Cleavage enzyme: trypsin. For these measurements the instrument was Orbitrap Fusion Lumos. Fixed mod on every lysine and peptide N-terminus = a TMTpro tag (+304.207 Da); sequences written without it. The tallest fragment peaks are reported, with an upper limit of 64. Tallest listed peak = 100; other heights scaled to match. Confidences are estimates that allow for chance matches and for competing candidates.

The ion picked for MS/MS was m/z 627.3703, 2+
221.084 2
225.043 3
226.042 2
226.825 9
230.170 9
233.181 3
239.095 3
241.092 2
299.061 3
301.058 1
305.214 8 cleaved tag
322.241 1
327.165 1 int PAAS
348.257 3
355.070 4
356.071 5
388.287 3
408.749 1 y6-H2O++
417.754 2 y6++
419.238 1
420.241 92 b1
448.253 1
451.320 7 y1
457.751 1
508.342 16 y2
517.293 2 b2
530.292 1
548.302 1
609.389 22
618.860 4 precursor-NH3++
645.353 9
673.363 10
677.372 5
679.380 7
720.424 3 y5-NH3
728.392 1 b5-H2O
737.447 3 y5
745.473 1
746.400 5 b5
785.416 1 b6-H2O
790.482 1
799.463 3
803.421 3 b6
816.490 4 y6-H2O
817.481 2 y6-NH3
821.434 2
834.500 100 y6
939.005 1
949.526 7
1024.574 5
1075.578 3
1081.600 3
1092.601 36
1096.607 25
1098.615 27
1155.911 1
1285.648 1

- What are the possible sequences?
  - N[+0.9840]PAASGK (0.90)

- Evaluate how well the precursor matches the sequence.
  The error is -1.0 ppm relative to the theoretical m/z of 627.3709.

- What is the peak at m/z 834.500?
  The ion observed at m/z 834.500 is y6. It represents the last 6 residues (PAASGK), charge 1+.

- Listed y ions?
  y1, y2, y5 and y6.